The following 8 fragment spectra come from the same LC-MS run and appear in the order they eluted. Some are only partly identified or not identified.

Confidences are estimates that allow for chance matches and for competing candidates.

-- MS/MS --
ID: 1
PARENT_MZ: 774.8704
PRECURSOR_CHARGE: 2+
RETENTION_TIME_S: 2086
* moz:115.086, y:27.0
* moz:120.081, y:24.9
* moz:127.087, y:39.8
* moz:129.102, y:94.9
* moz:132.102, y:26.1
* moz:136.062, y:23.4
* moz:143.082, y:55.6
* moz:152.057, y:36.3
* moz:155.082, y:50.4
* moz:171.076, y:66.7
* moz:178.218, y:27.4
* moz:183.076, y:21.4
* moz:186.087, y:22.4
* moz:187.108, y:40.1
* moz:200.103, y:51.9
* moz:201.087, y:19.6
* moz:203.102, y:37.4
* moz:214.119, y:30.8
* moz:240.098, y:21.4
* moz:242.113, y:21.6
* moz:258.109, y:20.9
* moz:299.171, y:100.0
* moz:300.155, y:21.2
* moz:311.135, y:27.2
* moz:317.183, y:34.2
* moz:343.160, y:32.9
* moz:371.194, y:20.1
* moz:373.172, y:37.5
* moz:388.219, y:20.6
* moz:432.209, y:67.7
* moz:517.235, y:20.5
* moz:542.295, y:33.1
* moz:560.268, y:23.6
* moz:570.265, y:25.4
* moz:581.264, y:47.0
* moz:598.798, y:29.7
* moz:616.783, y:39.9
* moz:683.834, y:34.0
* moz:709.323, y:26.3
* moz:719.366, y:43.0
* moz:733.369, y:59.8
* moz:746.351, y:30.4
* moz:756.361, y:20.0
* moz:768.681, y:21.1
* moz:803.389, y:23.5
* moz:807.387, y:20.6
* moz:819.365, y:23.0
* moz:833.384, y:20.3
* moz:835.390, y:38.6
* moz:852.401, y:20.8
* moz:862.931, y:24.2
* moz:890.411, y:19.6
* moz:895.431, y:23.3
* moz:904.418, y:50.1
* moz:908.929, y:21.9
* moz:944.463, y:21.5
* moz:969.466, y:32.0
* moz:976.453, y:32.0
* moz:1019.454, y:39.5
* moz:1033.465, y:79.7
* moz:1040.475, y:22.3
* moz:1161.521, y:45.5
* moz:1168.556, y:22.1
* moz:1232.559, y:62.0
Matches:
1. AAAEKAGM[Oxidation]SAEQAQGL 0.99
Monoisotopic mass: 1547.7250 Da; Error: +0.8 ppm; Protein: Glutathione S-transferase kappa 1 (GSTK1, Q9Y2Q3); Species: Homo sapiens
Explained peaks:
132.102	y1
317.183	y3
388.219	y4
803.389	y8
143.082	b2
214.119	b3
343.160	b4
542.295	b6
746.351	b8
833.384	b9
904.418	b10
1033.465	b11
517.235	b11++
1161.521	b12
581.264	b12++
1232.559	b13
616.783	b13++
709.323	b15++
299.171	y3-H2O
300.155	y3-NH3
371.194	y4-NH3
969.466	b11-CH4SO
1168.556	b13-CH4SO
115.086	a2

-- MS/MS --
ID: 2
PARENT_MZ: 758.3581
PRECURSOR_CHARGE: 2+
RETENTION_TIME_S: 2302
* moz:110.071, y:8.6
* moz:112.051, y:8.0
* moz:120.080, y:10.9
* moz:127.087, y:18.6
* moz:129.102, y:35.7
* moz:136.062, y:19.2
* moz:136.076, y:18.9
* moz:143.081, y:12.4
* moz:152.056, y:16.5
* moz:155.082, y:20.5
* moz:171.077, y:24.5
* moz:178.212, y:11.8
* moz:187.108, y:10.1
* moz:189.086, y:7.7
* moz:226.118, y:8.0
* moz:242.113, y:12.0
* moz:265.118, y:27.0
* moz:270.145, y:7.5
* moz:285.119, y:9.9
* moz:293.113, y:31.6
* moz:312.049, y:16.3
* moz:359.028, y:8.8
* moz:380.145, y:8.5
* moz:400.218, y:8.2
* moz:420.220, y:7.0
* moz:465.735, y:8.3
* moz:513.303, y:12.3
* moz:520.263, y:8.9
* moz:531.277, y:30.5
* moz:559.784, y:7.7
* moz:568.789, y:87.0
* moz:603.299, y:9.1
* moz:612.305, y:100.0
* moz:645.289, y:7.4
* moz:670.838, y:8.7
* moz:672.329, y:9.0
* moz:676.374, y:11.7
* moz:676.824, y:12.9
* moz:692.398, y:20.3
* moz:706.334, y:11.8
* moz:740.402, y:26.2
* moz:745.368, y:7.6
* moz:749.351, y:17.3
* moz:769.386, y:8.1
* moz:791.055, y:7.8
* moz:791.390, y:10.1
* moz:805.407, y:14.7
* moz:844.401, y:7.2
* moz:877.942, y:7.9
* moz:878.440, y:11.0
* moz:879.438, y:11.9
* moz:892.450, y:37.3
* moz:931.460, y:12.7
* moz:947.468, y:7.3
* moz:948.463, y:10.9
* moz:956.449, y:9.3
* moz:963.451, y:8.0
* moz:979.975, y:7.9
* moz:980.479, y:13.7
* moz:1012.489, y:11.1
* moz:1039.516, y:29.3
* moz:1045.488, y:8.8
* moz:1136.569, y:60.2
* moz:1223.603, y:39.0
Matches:
1. YESPFSEQKRASS 0.99
Monoisotopic mass: 1514.7001 Da; Error: +1.0 ppm; Protein: Glycine dehydrogenase (decarboxylating), mitochondrial (GLDC, P23378); Species: Homo sapiens
Explained peaks:
420.220	y4
676.374	y6
892.450	y8
1039.516	y9
520.263	y9++
1136.569	y10
568.789	y10++
1223.603	y11
612.305	y11++
676.824	y12++
293.113	b2
380.145	b3
559.784	y10-H2O++
603.299	y11-H2O++
265.118	a2
749.351	precursor-H2O++
120.080	immonium F
136.076	immonium Y

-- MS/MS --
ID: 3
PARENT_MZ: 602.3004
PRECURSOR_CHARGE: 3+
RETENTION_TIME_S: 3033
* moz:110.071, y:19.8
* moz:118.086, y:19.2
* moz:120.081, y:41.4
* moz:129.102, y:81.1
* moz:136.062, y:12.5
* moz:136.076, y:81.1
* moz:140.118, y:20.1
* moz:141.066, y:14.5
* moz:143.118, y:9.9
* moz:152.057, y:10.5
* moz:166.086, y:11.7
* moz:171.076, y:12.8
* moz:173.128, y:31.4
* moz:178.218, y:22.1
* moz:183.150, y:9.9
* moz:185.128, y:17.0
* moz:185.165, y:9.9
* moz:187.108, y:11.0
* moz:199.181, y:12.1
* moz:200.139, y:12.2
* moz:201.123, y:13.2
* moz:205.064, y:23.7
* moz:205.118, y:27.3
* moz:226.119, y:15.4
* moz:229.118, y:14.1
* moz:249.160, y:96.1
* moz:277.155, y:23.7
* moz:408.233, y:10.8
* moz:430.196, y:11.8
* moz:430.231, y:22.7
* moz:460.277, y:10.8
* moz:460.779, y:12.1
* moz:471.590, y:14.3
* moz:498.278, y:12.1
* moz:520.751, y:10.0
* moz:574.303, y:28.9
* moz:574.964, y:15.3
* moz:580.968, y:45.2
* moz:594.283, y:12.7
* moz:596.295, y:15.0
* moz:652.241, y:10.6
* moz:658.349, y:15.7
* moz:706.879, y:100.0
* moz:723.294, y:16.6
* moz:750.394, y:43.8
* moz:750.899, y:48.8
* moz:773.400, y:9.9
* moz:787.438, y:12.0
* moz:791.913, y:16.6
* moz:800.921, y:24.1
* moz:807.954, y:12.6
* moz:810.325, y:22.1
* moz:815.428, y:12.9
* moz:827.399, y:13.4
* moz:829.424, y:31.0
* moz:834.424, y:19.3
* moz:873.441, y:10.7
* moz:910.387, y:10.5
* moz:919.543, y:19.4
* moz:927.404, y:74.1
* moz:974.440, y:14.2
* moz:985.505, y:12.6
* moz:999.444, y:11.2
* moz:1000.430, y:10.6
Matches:
1. M[Oxidation]GTSPLQIDRAEDRSI 0.90
Monoisotopic mass: 1803.8785 Da; Error: +0.5 ppm; Protein: Carbamoyl-phosphate synthase [ammonia], mitochondrial (CPS1, P31327); Species: Homo sapiens
Explained peaks:
658.349	y11++
706.879	y12++
750.394	y13++
800.921	y14++
829.424	y15++
205.064	b2
201.123	y2-H2O
791.913	y14-H2O++
141.066	b2-CH4SO
827.399	b8-NH3
580.968	precursor-CH4SO+++
596.295	precursor-H2O+++
750.899	y13++ 13C

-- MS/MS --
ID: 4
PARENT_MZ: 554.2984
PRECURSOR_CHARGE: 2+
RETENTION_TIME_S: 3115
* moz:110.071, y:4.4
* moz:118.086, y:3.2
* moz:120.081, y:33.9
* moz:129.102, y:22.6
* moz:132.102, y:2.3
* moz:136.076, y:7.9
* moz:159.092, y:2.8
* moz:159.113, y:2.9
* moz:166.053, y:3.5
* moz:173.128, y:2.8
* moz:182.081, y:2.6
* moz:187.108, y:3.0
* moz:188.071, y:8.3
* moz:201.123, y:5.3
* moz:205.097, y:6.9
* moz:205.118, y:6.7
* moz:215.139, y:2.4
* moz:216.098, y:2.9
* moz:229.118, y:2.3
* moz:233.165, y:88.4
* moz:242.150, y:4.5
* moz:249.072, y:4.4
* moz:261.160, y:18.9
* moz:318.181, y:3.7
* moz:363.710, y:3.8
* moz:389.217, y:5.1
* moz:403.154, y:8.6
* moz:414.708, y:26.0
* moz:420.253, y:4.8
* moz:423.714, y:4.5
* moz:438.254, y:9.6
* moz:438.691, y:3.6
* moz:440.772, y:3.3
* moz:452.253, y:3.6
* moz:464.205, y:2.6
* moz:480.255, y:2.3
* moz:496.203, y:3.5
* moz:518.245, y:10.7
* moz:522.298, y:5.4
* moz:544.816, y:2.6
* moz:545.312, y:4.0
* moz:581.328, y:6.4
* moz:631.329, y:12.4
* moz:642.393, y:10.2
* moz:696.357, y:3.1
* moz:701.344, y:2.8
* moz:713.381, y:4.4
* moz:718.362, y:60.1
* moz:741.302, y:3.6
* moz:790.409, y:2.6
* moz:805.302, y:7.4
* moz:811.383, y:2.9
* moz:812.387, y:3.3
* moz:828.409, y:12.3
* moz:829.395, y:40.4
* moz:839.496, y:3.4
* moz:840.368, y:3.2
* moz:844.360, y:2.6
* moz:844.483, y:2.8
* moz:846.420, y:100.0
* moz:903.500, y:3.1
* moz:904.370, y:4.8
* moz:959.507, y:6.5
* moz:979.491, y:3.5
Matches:
1. KADKVTM[Oxidation]LW 0.90
Monoisotopic mass: 1106.5794 Da; Error: +2.6 ppm; Protein: Eukaryotic translation initiation factor 2A (EIF2A, Q9BY44); Species: Homo sapiens
Explained peaks:
205.097	y1
318.181	y2
979.491	y8
790.409	b7
903.500	b8
452.253	b8++
839.496	b8-CH4SO
522.298	precursor-CH4SO++
159.092	immonium W

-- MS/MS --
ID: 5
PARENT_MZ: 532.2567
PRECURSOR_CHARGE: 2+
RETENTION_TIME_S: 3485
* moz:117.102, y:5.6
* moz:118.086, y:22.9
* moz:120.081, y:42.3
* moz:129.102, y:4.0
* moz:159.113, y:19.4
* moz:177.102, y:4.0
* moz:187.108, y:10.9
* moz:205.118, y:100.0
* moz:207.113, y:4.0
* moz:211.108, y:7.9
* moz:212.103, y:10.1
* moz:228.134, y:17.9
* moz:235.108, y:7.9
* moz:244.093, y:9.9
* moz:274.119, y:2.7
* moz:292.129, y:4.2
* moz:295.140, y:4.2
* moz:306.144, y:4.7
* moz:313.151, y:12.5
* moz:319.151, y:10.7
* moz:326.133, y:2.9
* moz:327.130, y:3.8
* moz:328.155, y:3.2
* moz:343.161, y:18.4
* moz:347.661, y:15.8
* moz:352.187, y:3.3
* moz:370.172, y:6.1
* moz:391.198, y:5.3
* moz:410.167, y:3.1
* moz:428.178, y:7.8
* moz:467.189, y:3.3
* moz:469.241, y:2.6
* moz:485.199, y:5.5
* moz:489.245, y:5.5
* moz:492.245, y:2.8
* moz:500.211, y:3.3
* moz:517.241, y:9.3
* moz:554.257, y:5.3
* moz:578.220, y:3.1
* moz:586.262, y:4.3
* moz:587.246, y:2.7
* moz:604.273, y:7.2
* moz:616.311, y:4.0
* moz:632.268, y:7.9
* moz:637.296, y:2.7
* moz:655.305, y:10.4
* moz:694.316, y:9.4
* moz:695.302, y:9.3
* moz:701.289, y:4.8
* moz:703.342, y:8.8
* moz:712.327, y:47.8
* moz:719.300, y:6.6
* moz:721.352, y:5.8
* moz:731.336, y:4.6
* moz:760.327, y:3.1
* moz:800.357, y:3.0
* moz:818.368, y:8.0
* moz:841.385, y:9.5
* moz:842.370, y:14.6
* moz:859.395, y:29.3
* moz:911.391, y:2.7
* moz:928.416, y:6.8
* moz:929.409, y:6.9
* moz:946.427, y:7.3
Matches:
1. VQDPNTGFSV 0.99
Monoisotopic mass: 1062.4982 Da; Error: +0.6 ppm; Protein: Inter-alpha-trypsin inhibitor heavy chain H1 (ITIH1, P19827); Species: Homo sapiens
Explained peaks:
118.086	y1
205.118	y2
352.187	y3
721.352	y7
228.134	b2
343.161	b3
554.257	b5
655.305	b6
712.327	b7
859.395	b8
946.427	b9
187.108	y2-H2O
391.198	y4-H2O
492.245	y5-H2O
703.342	y7-H2O
818.368	y8-H2O
211.108	b2-NH3
326.133	b3-NH3
637.296	b6-H2O
694.316	b7-H2O
695.302	b7-NH3
841.385	b8-H2O
842.370	b8-NH3
928.416	b9-H2O
929.409	b9-NH3
207.113	internal FS-CO
212.103	internal PN
235.108	internal FS
244.093	internal QD
274.119	internal GFS-H2O
292.129	internal GFS
295.140	internal PNT-H2O
306.144	internal TGF
313.151	internal PNT
327.130	internal DPN
370.172	internal PNTG
428.178	internal DPNT
517.241	internal PNTGF
604.273	internal PNTGFS
120.081	immonium F

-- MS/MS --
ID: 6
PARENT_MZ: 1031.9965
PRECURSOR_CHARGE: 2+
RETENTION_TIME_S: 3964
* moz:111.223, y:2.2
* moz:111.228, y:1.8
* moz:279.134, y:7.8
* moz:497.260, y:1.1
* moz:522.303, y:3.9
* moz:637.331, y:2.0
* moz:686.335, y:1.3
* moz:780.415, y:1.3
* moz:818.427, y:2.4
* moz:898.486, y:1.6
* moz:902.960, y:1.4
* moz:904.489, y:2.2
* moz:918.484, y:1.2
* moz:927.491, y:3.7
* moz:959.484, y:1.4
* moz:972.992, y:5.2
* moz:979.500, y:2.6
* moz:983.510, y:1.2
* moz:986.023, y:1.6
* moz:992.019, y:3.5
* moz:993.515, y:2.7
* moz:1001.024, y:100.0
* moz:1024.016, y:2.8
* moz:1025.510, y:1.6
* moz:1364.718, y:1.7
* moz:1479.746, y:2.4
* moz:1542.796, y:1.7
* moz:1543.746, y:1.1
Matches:
1. EEGKEILVGDVGQTVDDPY 0.60
Explained peaks:
279.134	y2
902.960	y17++
686.335	b6
898.486	b8

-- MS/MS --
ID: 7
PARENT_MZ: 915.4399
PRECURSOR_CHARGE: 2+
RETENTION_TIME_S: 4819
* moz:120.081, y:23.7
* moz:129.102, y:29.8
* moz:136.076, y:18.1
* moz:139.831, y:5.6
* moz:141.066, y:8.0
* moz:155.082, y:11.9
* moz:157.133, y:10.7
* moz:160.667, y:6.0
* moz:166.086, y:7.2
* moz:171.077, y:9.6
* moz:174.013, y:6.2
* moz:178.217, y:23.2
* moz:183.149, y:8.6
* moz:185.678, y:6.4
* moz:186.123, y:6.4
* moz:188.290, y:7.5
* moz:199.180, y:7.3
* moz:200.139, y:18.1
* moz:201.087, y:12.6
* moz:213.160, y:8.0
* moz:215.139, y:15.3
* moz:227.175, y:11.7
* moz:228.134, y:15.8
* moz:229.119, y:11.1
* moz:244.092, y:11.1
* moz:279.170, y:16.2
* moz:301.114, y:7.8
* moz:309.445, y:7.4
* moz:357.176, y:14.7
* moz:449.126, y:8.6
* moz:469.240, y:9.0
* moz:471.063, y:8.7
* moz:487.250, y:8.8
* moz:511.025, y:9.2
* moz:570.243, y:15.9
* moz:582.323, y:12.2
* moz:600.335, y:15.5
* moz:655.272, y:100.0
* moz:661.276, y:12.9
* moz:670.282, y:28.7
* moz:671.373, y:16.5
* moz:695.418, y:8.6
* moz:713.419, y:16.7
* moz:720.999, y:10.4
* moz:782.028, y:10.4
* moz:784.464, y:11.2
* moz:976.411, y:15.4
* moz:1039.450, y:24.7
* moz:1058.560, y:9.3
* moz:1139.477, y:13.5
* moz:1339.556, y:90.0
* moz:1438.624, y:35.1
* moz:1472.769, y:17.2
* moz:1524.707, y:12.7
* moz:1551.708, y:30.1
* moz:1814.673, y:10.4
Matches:
1. AEYFRDQEGQDVLLF 0.90
Monoisotopic mass: 1828.8632 Da; Error: +1.1 ppm; Protein: ATP synthase F(1) complex subunit beta, mitochondrial (ATP5F1B, P06576); Species: Homo sapiens
Explained peaks:
166.086	y1
279.170	y2
201.087	b2
1039.450	b8
1339.556	b11
670.282	b11++
1438.624	b12
1551.708	b13
661.276	b11-H2O++
301.114	internal GQD
120.081	immonium F
136.076	immonium Y

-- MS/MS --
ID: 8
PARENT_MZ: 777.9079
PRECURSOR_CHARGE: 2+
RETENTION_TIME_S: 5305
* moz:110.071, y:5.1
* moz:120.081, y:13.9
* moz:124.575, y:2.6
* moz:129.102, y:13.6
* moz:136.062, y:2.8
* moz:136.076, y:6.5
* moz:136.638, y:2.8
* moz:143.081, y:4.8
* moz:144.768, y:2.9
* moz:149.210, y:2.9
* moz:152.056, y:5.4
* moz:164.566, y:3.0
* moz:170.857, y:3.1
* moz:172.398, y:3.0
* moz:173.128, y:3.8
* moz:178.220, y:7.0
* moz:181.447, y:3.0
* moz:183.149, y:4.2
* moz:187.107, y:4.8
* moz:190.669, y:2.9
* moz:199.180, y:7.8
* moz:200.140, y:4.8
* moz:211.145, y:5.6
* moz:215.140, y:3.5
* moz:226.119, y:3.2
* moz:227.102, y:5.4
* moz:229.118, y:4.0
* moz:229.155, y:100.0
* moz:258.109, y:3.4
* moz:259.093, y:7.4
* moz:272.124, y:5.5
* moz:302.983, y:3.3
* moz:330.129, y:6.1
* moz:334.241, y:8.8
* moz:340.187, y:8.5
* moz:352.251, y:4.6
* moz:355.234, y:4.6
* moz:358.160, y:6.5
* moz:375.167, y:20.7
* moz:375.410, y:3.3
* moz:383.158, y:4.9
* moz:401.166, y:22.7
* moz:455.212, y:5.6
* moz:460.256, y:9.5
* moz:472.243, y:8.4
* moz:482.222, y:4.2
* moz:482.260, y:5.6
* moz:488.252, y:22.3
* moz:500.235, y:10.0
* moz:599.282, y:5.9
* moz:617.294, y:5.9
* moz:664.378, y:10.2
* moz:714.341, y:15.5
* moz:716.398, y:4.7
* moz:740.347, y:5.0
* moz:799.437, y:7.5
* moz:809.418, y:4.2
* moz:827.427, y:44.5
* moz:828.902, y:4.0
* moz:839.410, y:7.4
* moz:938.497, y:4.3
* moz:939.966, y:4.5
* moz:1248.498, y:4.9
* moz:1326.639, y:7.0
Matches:
1. AAEEVPIEPYNIPL 0.90
Monoisotopic mass: 1553.7977 Da; Error: +2.3 ppm; Protein: 2-oxoisovalerate dehydrogenase subunit beta, mitochondrial (BCKDHB, P21953); Species: Homo sapiens
Explained peaks:
229.155	y2
716.398	y6
143.081	b2
272.124	b3
401.166	b4
500.235	b5
839.410	b8
211.145	y2-H2O
827.427	y7-H2O
383.158	b4-H2O
482.222	b5-H2O
472.243	a5
227.102	internal EP
229.118	internal EV
259.093	internal EE
330.129	internal AEE
340.187	internal PIE
358.160	internal EEV
375.167	internal PYN
455.212	internal EEVP
488.252	internal PYNI
714.341	internal PIEPYN
136.076	immonium Y

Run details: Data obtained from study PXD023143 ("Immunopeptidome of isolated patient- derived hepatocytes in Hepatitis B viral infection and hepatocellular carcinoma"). The sample material stems from Homo sapiens. Sample details: extract: HLA-I bound peptides (immunoprecipitation). No digest: the peptides were measured without adding a protease. MS2 spectra: HCD, acquired on Orbitrap Fusion Lumos.